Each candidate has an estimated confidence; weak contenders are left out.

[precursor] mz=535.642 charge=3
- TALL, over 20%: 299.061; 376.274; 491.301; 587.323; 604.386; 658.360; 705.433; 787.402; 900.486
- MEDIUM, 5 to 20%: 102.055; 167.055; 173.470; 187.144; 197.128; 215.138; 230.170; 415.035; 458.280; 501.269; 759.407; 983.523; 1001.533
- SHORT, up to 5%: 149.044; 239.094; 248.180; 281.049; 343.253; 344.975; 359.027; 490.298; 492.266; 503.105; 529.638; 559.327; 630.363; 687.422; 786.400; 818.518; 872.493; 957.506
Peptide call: [TMT6plex]-LDEAELTLDK[TMT6plex], high, 99%
PTMs: a TMT 6/10/11-plex tag on the N-terminus and a TMT 6/10/11-plex tag on K10
Chemical formula: C65[13C]8H123N13[15N]2O24
Calculated mass: 1603.9074 Da
Matched intensity: 84%
Organism: Chaetomium thermophilum
Residues the ladder does not order: none
Assignments: b5 at 787.402, y2 at 491.301, y3 at 604.386, y1 at 376.274, b4 at 658.360, y4 at 705.433, b6 at 900.486, b3 at 587.323, b7-H2O at 983.523, internal LT-CO at 187.144, a5 at 759.407, intact tag at 230.170, b2 at 458.280, b7 at 1001.533, internal LT at 215.138, Imm-E at 102.055, internal LT-H2O at 197.128, y5 at 818.518, a4 at 630.363, b1 at 343.253, parent-H2O+++ at 529.638, a6 at 872.493, a3 at 559.327, y4-H2O at 687.422

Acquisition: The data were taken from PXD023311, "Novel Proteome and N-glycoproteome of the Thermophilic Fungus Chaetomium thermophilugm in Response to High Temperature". organism=Thermochaetoides thermophila. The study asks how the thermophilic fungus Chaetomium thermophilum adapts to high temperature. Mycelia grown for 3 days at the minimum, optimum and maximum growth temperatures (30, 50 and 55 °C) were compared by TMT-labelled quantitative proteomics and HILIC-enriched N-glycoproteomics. Sample details: strain: CGMCC 3.17990; material: mycelium; medium: CCM medium; time: 3 days growth; temperature: 30, 50 and 55 °C mixed in one TMT set; fraction: 7. enzyme=trypsin. Measured on Q Exactive Plus (HCD).